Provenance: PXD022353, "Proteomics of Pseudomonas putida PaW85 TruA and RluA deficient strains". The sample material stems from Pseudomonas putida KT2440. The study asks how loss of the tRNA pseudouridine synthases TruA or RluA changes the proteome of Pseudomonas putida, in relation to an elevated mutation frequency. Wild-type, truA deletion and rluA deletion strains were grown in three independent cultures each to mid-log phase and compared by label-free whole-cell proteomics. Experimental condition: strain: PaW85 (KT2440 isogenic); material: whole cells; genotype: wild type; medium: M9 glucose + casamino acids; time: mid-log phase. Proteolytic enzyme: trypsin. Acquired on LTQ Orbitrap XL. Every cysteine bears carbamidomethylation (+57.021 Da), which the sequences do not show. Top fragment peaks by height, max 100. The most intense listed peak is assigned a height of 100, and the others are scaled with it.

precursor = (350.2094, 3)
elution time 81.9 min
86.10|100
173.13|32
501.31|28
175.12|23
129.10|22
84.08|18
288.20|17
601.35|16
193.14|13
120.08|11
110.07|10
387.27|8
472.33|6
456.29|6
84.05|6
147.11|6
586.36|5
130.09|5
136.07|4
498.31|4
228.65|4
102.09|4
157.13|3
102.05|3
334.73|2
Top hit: HRWLPALR
Posterior probability: 0.65
Other contenders: anything else 0.35
Neutral mass: 1047.606 Da
Labelled peaks: 86.10 = imm L/I, 110.07 = imm H, 175.12 = y1, 228.65 = y4++, 288.20 = y2, 456.29 = y4